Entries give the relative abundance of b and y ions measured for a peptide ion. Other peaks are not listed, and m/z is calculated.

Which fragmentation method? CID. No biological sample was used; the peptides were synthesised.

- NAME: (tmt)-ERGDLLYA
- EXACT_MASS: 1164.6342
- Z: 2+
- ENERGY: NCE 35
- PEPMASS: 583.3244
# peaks
913.530, 41 (b6)
807.436, 5 (y7)
800.446, 9 (b5)
687.362, 10 (b4)
572.335, 3 (b3)
538.801, 99 (b7^2)
515.314, 5 (b2)
479.286, 6 (y4)
457.269, 86 (b6^2)
400.727, 26 (b5^2)
359.213, 6 (b1)
344.185, 100 (b4^2)
253.118, 18 (y2)
//

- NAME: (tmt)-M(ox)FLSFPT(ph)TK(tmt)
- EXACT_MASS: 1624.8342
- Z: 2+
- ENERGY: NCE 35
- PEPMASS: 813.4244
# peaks
1250.573, 2 (b8)
1249.643, 2 (y8)
1149.525, 1 (b7)
1102.575, 2 (y7)
989.491, 10 (y6)
902.459, 4 (y5)
871.459, 27 (b5)
755.390, 100 (y4)
724.390, 13 (b4)
658.337, 14 (y3)
637.358, 12 (b3)
524.274, 4 (b2)
477.323, 37 (y2)
378.199, 2 (y4^2)
377.206, 8 (b1)
376.276, 7 (y1)
//

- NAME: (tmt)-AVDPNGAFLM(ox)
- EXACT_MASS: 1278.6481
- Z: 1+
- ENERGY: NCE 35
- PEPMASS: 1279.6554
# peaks
1114.609, 92 (b9)
1001.525, 49 (b8)
979.455, 2 (y9)
880.387, 6 (y8)
854.457, 31 (b7)
783.420, 8 (b6)
765.360, 36 (y7)
726.398, 8 (b5)
554.264, 1 (y5)
515.303, 100 (b3)
400.276, 6 (b2)
//

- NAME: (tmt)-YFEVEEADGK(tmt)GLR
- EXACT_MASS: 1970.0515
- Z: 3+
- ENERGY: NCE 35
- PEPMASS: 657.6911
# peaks
1212.562, 19 (b8)
1097.535, 1 (b7)
1026.498, 8 (b6)
898.977, 18 (b12^2)
897.456, 12 (b5)
874.531, 1 (y6)
842.435, 8 (b11^2)
813.924, 5 (b10^2)
789.920, 16 (y12^2)
768.413, 7 (b4)
759.504, 6 (y5)
716.386, 3 (y11^2)
669.345, 11 (b3)
602.330, 8 (y9^2)
540.302, 4 (b2)
537.809, 22 (y8^2)
473.288, 27 (y7^2)
437.769, 3 (y6^2)
393.234, 5 (b1)
380.256, 100 (y5^2)
//

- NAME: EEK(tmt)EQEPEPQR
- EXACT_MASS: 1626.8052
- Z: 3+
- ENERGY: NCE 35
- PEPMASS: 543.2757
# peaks
1002.494, 8 (b6)
883.427, 3 (y7)
873.452, 2 (b5)
755.368, 19 (y6)
745.393, 7 (b4)
727.354, 22 (b10^2)
685.367, 11 (y9^2)
663.325, 2 (b9^2)
626.326, 100 (y5)
616.350, 6 (b3)
614.798, 10 (b8^2)
529.273, 6 (y4)
506.738, 4 (y8^2)
501.751, 38 (b6^2)
442.217, 8 (y7^2)
437.229, 12 (b5^2)
400.230, 25 (y3)
373.200, 7 (b4^2)
313.666, 26 (y5^2)
308.679, 4 (b3^2)
303.178, 1 (y2)
259.092, 3 (b2)
200.619, 1 (y3^2)
175.119, 3 (y1)
//

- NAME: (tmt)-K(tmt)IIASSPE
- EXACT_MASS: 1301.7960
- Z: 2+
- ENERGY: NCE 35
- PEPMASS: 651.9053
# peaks
1058.697, 39 (b6)
971.665, 14 (b5)
884.633, 13 (b4)
813.596, 11 (b3)
716.383, 1 (y7)
700.512, 7 (b2)
603.298, 2 (y6)
587.428, 16 (b1)
578.379, 5 (b7^2)
529.852, 100 (b6^2)
486.336, 47 (b5^2)
442.820, 25 (b4^2)
332.145, 4 (y3)
245.113, 29 (y2)
//

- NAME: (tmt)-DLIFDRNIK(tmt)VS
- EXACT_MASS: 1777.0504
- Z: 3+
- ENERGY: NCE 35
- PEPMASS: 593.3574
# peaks
1216.689, 2 (b8)
945.604, 2 (y6)
833.461, 64 (b5)
789.503, 21 (y5)
787.477, 4 (b9^2)
718.434, 18 (b4)
717.438, 70 (y10^2)
675.460, 10 (y4)
660.896, 11 (y9^2)
608.848, 3 (b8^2)
604.353, 6 (y8^2)
571.365, 38 (b3)
562.376, 24 (y3)
552.306, 13 (b7^2)
530.819, 3 (y7^2)
495.285, 27 (b6^2)
473.306, 100 (y6^2)
458.281, 15 (b2)
345.197, 20 (b1)
//

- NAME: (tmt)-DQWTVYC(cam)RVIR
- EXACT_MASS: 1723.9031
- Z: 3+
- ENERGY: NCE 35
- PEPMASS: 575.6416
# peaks
1022.514, 4 (b6)
866.466, 4 (y6)
859.451, 20 (b5)
775.903, 61 (b10^2)
760.383, 22 (b4)
719.361, 35 (b9^2)
703.403, 4 (y5)
690.864, 100 (y10^2)
669.827, 48 (b8^2)
659.335, 20 (b3)
626.835, 4 (y9^2)
543.373, 7 (y4)
533.795, 7 (y8^2)
483.271, 7 (y7^2)
473.256, 17 (b2)
433.737, 4 (y6^2)
387.271, 9 (y3)
352.205, 2 (y5^2)
345.197, 26 (b1)
288.203, 4 (y2)
272.190, 2 (y4^2)
175.119, 11 (y1)
//

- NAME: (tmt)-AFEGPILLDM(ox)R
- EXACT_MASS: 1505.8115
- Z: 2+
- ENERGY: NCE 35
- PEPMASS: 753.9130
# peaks
1185.672, 100 (b9)
1070.645, 6 (b8)
957.561, 12 (b7)
930.508, 12 (y8)
844.477, 12 (b6)
634.340, 6 (b4)
577.318, 24 (b3)
448.276, 6 (b2)
322.154, 24 (y2)
//